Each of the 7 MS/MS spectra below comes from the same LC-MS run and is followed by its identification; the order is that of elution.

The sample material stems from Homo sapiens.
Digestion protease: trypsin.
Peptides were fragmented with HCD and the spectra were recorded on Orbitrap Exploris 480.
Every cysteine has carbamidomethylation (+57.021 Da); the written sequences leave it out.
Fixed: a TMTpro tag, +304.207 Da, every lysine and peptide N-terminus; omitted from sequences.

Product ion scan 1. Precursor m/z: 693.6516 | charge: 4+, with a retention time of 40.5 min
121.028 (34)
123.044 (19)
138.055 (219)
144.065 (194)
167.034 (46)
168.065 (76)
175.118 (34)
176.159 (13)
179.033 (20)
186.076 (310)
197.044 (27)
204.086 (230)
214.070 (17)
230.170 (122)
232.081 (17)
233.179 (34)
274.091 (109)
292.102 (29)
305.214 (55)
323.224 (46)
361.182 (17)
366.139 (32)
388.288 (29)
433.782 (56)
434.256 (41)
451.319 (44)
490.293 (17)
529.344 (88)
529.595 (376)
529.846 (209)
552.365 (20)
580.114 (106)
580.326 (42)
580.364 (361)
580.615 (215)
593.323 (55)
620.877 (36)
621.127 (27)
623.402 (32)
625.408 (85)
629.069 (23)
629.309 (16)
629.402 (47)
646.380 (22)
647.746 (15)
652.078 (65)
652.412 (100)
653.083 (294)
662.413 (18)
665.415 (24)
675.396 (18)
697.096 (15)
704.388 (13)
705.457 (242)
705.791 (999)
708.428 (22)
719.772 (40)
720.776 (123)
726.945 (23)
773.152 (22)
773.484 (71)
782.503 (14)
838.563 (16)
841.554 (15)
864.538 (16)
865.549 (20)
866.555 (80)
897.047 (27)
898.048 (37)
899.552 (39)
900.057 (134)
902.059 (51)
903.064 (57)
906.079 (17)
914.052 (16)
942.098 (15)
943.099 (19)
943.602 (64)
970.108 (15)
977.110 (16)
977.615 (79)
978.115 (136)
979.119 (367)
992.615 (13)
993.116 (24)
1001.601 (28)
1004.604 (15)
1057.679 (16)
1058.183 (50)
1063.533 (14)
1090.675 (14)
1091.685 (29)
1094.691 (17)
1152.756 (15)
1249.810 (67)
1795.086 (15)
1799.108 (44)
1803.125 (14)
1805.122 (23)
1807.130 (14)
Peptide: EKPPKAT(+656.23)K
Posterior probability: 90%
Explained intensity: 54%
Bonds covered: 6 of 7
From protein: Adipocyte enhancer-binding protein 1 (AEBP1, Q8IUX7)
Fragment ions: 451.319 y1; 552.365 y2; 623.402 y3; 1152.756 y5; 1249.810 y6; 625.408 y6++; 841.554 y7++; 434.256 b1; 866.555 b2; 433.782 b2++; 782.503 b6++; 838.563 a2; 138.055 ox HexNAc fragment; 144.065 ox HexNAc fragment; 168.065 ox HexNAc-2H2O; 186.076 ox HexNAc-H2O; 204.086 ox HexNAc; 274.091 ox NeuAc-H2O; 292.102 ox NeuAc; 366.139 ox HexHexNAc; 529.595 Y0++++; 580.364 Y1++++; 705.791 Y0+++; 773.484 Y1+++; 1058.183 Y0++; 305.214 tag ion; 529.846 Y0++++ iso1; 580.615 Y1++++ iso1

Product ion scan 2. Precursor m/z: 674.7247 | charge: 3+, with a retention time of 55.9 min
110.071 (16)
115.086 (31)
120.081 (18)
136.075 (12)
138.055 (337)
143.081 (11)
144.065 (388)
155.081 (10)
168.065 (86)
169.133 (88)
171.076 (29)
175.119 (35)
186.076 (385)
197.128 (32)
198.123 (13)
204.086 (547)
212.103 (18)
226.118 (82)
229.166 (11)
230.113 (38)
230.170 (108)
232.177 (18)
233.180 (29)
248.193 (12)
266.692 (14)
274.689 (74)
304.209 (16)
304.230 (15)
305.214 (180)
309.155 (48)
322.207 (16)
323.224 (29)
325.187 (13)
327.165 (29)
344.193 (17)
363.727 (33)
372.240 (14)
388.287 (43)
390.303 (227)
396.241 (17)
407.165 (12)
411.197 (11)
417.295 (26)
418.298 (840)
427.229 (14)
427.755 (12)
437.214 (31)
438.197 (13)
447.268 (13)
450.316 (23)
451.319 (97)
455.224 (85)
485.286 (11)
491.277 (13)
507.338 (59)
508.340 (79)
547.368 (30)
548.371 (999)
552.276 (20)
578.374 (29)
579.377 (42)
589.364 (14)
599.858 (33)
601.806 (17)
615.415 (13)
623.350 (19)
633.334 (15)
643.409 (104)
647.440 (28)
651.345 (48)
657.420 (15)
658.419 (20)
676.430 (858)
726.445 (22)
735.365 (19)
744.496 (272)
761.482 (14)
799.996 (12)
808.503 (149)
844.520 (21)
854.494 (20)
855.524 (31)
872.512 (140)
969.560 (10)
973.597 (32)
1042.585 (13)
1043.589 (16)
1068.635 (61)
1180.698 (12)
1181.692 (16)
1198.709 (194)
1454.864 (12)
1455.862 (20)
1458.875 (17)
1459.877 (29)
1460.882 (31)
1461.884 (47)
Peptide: IPQT(+406.16)QPVPK
Posterior probability: 90%
Explained intensity: 73%
Bonds covered: 6 of 8
From protein: Target of Nesh-SH3 (ABI3BP, Q7Z7G0)
Fragment ions: 451.319 y1; 548.371 y2; 274.689 y2++; 647.440 y3; 744.496 y4; 973.597 y6; 1198.709 y8; 599.858 y8++; 418.298 b1; 643.409 b3; 872.512 b5; 969.560 b6; 1068.635 b7; 855.524 y5-NH3; 1180.698 y8-H2O; 1181.692 y8-NH3; 726.445 b4-H2O; 390.303 a1; 615.415 a3; 844.520 a5; 138.055 ox HexNAc fragment; 144.065 ox HexNAc fragment; 168.065 ox HexNAc-2H2O; 186.076 ox HexNAc-H2O; 204.086 ox HexNAc; 808.503 Y0++; 169.133 int PV-CO; 197.128 int PV; 198.123 int PQ-CO; 212.103 int QT-H2O; 226.118 int PQ; 230.113 int QT; 309.155 int PQT-H2O; 325.187 int QPV; 327.165 int PQT; 455.224 int PQTQ; 552.276 int PQTQP; 651.345 int PQTQPV; 305.214 tag ion

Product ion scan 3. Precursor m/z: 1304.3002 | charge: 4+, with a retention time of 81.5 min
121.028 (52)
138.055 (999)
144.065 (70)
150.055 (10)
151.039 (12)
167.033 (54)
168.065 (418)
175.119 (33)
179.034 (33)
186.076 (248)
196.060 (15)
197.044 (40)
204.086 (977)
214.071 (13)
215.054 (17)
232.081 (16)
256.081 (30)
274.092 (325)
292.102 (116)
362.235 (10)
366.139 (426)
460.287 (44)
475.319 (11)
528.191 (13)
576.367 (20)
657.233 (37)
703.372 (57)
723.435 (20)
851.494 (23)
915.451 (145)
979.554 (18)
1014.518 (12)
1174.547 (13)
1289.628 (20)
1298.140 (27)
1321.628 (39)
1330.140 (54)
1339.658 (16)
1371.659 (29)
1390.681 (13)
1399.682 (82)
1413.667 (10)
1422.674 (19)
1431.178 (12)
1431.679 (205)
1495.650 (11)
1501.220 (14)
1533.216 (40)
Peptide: GLTFQQNASSM(+15.99)CVPDQDTAIR carrying about 2555 Da of N-glycan of unsettled composition
Posterior probability: 90%
Fragment ions: 175.119 y1; 460.287 y4; 703.372 y6; 915.451 y8; 1014.518 y9; 1174.547 y10; 1495.650 y13; 362.235 b1; 475.319 b2; 576.367 b3; 723.435 b4; 851.494 b5; 979.554 b6; 138.055 ox HexNAc fragment; 144.065 ox HexNAc fragment; 168.065 ox HexNAc-2H2O; 186.076 ox HexNAc-H2O; 204.086 ox HexNAc; 274.092 ox NeuAc-H2O; 292.102 ox NeuAc; 366.139 ox HexHexNAc; 528.191 ox Hex2HexNAc; 657.233 ox HexHexNAcNeuAc; 1330.140 Y0++; 1431.679 Y1++; 1533.216 Y2++

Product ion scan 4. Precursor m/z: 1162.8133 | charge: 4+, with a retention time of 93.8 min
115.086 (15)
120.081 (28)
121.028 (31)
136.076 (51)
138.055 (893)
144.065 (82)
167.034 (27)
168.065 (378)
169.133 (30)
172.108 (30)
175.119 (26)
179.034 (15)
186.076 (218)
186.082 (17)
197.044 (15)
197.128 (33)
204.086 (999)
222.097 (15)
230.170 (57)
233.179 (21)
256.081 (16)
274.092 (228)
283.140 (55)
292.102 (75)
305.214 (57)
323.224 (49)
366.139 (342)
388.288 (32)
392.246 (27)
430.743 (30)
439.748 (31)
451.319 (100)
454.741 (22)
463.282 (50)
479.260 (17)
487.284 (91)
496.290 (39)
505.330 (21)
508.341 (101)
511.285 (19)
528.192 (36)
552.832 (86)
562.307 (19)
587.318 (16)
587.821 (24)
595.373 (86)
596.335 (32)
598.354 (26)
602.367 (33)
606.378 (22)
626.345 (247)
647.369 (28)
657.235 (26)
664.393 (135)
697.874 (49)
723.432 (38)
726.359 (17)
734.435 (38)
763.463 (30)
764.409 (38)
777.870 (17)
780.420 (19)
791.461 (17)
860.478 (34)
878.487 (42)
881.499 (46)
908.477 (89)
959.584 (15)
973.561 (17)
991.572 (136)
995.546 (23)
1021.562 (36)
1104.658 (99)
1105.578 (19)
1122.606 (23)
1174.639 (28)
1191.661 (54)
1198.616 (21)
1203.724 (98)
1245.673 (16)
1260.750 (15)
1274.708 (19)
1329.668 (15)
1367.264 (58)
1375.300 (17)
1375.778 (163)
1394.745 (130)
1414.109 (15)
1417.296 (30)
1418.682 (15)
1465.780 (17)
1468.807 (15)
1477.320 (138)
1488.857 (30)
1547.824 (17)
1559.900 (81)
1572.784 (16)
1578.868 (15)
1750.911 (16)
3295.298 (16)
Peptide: SLTQGSLIVGDLAPVNGTSQGK with an N-glycan of about 1898 Da, composition not settled
Posterior probability: 90%
Fragment ions: 451.319 y1; 508.341 y2; 723.432 y4; 881.499 y6; 995.546 y7; 1191.661 y9; 596.335 y9++; 1547.824 y13; 392.246 b1; 505.330 b2; 606.378 b3; 734.435 b4; 791.461 b5; 878.487 b6; 991.572 b7; 1104.658 b8; 1203.724 b9; 1260.750 b10; 1375.778 b11; 1488.857 b12; 1559.900 b13; 1174.639 y9-NH3; 587.821 y9-NH3++; 1245.673 y10-NH3; 860.478 b6-H2O; 973.561 b7-H2O; 763.463 a5; 138.055 ox HexNAc fragment; 144.065 ox HexNAc fragment; 168.065 ox HexNAc-2H2O; 186.076 ox HexNAc-H2O; 204.086 ox HexNAc; 274.092 ox NeuAc-H2O; 292.102 ox NeuAc; 366.139 ox HexHexNAc; 528.192 ox Hex2HexNAc; 657.235 ox HexHexNAcNeuAc; 1477.320 Y1++; 1578.868 Y2++; 169.133 int PV-CO; 197.128 int PV; 305.214 tag ion

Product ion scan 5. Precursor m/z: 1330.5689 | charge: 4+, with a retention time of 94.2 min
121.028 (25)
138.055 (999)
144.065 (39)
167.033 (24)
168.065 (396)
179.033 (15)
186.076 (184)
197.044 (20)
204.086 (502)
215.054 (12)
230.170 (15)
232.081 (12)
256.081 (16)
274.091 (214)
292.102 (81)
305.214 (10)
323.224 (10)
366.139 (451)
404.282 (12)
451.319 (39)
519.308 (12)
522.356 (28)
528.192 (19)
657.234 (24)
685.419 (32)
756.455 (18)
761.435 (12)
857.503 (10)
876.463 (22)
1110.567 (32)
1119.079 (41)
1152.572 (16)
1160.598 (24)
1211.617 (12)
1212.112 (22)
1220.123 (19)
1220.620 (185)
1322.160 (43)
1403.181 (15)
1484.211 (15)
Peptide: VDLEDFENNTAYAK with an N-glycan of about 3082 Da, composition not settled
Posterior probability: 90%
Fragment ions: 451.319 y1; 522.356 y2; 685.419 y3; 756.455 y4; 857.503 y5; 404.282 b1; 519.308 b2; 761.435 b4; 876.463 b5; 1152.572 b7; 138.055 ox HexNAc fragment; 144.065 ox HexNAc fragment; 168.065 ox HexNAc-2H2O; 186.076 ox HexNAc-H2O; 204.086 ox HexNAc; 274.091 ox NeuAc-H2O; 292.102 ox NeuAc; 366.139 ox HexHexNAc; 528.192 ox Hex2HexNAc; 657.234 ox HexHexNAcNeuAc; 1119.079 Y0++; 1220.620 Y1++; 1322.160 Y2++; 1403.181 Y3++; 1484.211 Y4++; 305.214 tag ion

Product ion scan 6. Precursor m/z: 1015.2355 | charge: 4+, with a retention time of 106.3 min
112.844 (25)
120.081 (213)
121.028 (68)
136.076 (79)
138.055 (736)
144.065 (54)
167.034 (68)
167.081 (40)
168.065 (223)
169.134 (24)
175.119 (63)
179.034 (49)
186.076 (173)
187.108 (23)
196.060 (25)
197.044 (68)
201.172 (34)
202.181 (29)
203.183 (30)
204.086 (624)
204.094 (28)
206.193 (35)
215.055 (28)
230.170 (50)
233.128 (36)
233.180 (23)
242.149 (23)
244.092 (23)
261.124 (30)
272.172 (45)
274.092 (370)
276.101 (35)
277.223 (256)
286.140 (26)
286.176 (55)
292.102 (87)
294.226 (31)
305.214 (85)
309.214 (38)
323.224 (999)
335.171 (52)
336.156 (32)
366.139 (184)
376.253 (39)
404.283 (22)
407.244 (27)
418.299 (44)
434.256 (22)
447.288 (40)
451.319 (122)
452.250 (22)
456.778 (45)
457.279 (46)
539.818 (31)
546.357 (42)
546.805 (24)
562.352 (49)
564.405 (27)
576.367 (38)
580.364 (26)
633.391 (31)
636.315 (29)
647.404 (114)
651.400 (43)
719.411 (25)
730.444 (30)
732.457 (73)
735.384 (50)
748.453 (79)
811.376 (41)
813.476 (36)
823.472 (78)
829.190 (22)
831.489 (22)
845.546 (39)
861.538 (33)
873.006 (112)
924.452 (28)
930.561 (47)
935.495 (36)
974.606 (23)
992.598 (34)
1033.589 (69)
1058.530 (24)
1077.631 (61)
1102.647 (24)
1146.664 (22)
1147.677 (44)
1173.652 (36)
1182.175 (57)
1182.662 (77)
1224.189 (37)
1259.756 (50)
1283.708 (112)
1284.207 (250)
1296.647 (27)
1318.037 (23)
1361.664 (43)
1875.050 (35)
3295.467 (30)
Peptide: GIASVLQELNVTVVTSLCR with an N-glycan of about 1695 Da, composition not settled
Posterior probability: 90%
Fragment ions: 175.119 y1; 636.315 y5; 735.384 y6; 935.495 y8; 546.357 b3; 633.391 b4; 732.457 b5; 845.546 b6; 1102.647 b8; 138.055 ox HexNAc fragment; 144.065 ox HexNAc fragment; 168.065 ox HexNAc-2H2O; 186.076 ox HexNAc-H2O; 204.086 ox HexNAc; 274.092 ox NeuAc-H2O; 292.102 ox NeuAc; 366.139 ox HexHexNAc; 1182.175 Y0++; 1283.708 Y1++; 305.214 tag ion; 1284.207 Y1++ iso1

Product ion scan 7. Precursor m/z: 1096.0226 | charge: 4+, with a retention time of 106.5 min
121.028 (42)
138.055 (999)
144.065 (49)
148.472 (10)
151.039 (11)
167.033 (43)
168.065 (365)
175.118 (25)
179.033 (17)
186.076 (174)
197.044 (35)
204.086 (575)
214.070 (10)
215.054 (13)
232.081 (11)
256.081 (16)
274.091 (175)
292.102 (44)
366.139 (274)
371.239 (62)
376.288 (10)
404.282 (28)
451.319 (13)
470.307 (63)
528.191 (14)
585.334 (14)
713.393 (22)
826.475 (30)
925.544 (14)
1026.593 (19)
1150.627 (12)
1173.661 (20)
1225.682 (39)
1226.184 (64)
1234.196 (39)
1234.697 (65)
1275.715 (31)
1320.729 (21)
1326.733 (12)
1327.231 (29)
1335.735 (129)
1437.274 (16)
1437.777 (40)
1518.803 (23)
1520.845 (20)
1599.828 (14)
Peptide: VSN(+1913.68)QTLSLFFTVLQDVPVR
Posterior probability: 90%
Explained intensity: 88%
Bonds covered: 12 of 18
From protein: Alpha-2-macroglobulin (A2M, P01023)
Fragment ions: 175.118 y1; 371.239 y3; 470.307 y4; 585.334 y5; 713.393 y6; 826.475 y7; 925.544 y8; 1026.593 y9; 1173.661 y10; 1320.729 y11; 1520.845 y13; 404.282 b1; 376.288 a1; 138.055 ox HexNAc fragment; 144.065 ox HexNAc fragment; 168.065 ox HexNAc-2H2O; 186.076 ox HexNAc-H2O; 204.086 ox HexNAc; 274.091 ox NeuAc-H2O; 292.102 ox NeuAc; 366.139 ox HexHexNAc; 528.191 ox Hex2HexNAc; 1234.196 Y0++; 1335.735 Y1++; 1437.274 Y2++; 1234.697 Y0++ iso1; 1437.777 Y2++ iso1